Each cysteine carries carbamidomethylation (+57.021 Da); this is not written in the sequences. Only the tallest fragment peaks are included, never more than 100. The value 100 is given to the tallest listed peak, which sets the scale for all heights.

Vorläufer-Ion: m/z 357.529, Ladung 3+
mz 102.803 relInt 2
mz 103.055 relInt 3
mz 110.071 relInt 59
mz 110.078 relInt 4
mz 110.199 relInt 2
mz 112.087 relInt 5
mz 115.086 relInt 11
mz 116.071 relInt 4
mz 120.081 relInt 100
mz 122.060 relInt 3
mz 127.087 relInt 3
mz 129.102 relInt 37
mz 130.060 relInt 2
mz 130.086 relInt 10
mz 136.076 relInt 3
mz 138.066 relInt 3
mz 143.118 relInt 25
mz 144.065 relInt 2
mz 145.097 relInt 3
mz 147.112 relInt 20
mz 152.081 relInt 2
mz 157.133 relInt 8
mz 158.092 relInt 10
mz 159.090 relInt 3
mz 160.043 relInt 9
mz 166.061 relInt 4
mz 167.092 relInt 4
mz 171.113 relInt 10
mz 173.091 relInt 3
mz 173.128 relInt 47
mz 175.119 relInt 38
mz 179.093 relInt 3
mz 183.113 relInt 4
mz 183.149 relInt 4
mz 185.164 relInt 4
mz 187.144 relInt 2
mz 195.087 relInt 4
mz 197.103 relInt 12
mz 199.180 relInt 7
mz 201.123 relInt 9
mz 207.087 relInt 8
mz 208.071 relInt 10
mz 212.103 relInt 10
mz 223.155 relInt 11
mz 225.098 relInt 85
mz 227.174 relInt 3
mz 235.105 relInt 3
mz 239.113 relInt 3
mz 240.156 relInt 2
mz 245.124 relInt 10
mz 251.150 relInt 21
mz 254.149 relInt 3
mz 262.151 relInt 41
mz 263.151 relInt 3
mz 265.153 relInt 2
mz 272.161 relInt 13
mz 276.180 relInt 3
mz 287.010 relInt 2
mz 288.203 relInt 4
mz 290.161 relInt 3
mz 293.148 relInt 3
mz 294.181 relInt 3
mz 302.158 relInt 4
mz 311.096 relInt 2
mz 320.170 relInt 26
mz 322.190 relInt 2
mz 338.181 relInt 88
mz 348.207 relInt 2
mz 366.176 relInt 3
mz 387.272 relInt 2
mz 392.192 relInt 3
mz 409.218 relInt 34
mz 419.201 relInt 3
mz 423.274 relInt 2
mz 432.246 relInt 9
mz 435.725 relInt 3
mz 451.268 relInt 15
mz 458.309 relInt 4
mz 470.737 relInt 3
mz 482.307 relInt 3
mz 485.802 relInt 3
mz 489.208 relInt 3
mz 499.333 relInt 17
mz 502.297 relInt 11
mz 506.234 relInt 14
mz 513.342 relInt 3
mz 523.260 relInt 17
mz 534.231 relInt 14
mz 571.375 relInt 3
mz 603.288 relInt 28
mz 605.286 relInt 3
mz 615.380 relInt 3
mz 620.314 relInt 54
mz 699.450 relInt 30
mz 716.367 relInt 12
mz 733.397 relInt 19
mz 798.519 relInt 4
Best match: LSHLPNFSR, probability 99%
Modifications: none
Formula: C48H75N15O13
Theoretical neutral mass: 1069.5669 Da
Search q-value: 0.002
Order not fixed by the main ion series: L1-S2
Annotated peaks: 110.071 H immonium; 112.087 R-NH3 immonium; 120.081 F immonium; 158.092 y1-NH3; 173.128 a2; 175.119 y1; 183.113 b2-H2O; 197.103 SH-CO internal; 201.123 b2; 207.087 SH-H2O internal; 212.103 PN internal; 223.155 HL-CO internal; 225.098 SH internal; 235.105 FS internal; 245.124 y2-NH3; 251.150 HL internal; 262.151 y2; 320.170 b3-H2O; 338.181 b3; 392.192 y3-NH3; 409.218 y3; 451.268 b4; 470.737 y8-NH3(2+); 506.234 y4-NH3; 523.260 y4; 603.288 y5-NH3; 620.314 y5; 716.367 y6-NH3; 733.397 y6

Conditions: Digestion protease: trypsin. The measurements were made on Q Exactive.